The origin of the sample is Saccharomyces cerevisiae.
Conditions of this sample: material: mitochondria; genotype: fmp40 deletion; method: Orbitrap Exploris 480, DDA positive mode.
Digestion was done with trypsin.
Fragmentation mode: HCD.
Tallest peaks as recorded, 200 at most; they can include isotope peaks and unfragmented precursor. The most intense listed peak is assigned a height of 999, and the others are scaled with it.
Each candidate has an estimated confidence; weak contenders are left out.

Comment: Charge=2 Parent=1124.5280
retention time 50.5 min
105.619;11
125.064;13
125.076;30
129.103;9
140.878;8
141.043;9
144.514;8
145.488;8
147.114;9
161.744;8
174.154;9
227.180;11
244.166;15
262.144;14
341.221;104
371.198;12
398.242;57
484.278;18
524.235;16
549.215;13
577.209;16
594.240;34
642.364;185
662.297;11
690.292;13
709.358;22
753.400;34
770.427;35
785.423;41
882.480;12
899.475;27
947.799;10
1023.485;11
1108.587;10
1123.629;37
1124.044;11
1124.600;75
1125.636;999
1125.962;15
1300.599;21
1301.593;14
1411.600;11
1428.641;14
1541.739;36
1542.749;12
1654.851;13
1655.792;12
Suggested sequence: GQM(ox)NFILQNYDQAGKDFDK
Est. probability: 0.99
Mods: oxidation on M3
Theoretical neutral mass: 2247.0266 Da
Share of listed intensity explained: 12%
Backbone bonds with an ion: 9 of 18
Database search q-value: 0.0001
Measured neutral mass: 2247.041 Da
Stretches of unproven order: G1-F5, N9-Y10, D11-A13, G14-K15, D16-F17
Fragment annotation: y1-H2O 129.103, y1 147.114, y2 262.144, y4 524.235, b5-NH3 577.209, b5 594.240, b6-NH3 690.292, y6 709.358, y9 1023.485, y11 1300.599, y11 M+1 1301.593, y12-NH3 1411.600, y12 1428.641, y13 1541.739, y13 M+1 1542.749, y14 1654.851